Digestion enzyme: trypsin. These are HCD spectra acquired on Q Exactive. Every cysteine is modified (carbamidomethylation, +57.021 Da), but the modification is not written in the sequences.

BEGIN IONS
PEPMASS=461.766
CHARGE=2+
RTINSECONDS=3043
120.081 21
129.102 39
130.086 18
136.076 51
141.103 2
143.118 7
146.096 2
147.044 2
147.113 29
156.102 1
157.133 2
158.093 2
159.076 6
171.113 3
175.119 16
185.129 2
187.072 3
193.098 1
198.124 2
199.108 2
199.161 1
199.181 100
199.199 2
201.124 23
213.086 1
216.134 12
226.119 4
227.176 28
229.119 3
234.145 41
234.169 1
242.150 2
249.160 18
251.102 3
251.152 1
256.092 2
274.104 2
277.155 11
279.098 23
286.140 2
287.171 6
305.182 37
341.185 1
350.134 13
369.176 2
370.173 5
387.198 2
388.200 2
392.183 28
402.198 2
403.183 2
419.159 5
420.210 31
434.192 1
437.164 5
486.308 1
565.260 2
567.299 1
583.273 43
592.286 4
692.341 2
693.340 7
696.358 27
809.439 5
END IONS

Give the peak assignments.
[(147.11, "y(1)"), (234.15, "y(2)"), (305.18, "y(3)"), (420.21, "y(4)"), (583.27, "y(5)"), (696.36, "y(6)"), (809.44, "y(7)"), (227.18, "b(2)"), (129.10, "y(1)-H2O"), (130.09, "y(1)-NH3"), (216.13, "y(2)-H2O"), (287.17, "y(3)-H2O"), (402.20, "y(4)-H2O"), (403.18, "y(4)-NH3"), (565.26, "y(5)-H2O"), (199.18, "a(2)"), (159.08, "AS internal"), (187.07, "DA internal"), (249.16, "IY-CO internal"), (251.10, "YD-CO internal"), (256.09, "DAS-H2O internal"), (274.10, "DAS internal"), (277.16, "IY internal"), (279.10, "YD internal"), (350.13, "YDA internal"), (392.18, "IYD internal"), (437.16, "YDAS internal"), (136.08, "immonium Y")]

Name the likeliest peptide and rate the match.
LLIYDASK (confident, 99%)